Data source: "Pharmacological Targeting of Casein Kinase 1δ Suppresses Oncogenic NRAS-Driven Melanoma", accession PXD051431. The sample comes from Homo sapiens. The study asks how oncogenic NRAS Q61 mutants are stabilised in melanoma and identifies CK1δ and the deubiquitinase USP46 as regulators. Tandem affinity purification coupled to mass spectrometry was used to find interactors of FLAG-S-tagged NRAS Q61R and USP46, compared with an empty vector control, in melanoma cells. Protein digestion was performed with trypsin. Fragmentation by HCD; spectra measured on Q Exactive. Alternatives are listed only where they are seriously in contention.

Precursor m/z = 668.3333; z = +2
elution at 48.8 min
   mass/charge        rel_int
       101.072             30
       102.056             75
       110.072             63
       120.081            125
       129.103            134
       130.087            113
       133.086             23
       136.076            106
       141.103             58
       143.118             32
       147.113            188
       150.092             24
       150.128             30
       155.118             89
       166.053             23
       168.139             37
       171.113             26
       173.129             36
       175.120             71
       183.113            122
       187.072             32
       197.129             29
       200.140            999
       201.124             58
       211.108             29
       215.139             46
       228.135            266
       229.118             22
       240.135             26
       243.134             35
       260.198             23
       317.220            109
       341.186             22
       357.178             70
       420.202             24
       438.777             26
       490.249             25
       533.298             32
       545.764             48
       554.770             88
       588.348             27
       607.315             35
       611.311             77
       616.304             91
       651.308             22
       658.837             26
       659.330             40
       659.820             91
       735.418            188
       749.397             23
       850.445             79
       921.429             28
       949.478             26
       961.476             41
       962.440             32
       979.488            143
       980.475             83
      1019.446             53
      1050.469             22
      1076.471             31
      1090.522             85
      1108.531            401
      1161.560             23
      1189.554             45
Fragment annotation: y1 +K 147.11, y2 +L 260.20, y3 +G 317.22, y5 +RD 588.35, y6 +F 735.42, y7 +D 850.45, y8 +E 979.49, y8(2+) 490.25, y9 +E 1108.53, y9(2+) 554.77, y10(2+) +I 611.31, b2 +NI 228.14, b3 +E 357.18, b8 1019.45, b9 +G 1076.47, b10 +L 1189.55, y1-H2O 129.10, y1-NH3 130.09, y8-H2O 961.48, y9-H2O 1090.52, y9-H2O(2+) 545.76, b2-NH3 211.11, a2 200.14, a10 1161.56, precursor-H2O(2+) 659.33, precursor-NH3(2+) 659.82, internal GL-CO 143.12, internal GL 171.11, internal IE-CO 215.14, internal IE 243.13, immonium E 102.06, immonium F 120.08
Sequence: NIEEDFRDGLK (prob. 99%)
Theoretical neutral mass: 1334.6466 Da
Precursor mass error: +4.0 ppm
Bonds covered: 9 of 10
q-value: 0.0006
Protein match: Alpha-actinin-1 (ACTN1, P12814)
Taxon: Homo sapiens
Termini: one end was not made by the enzyme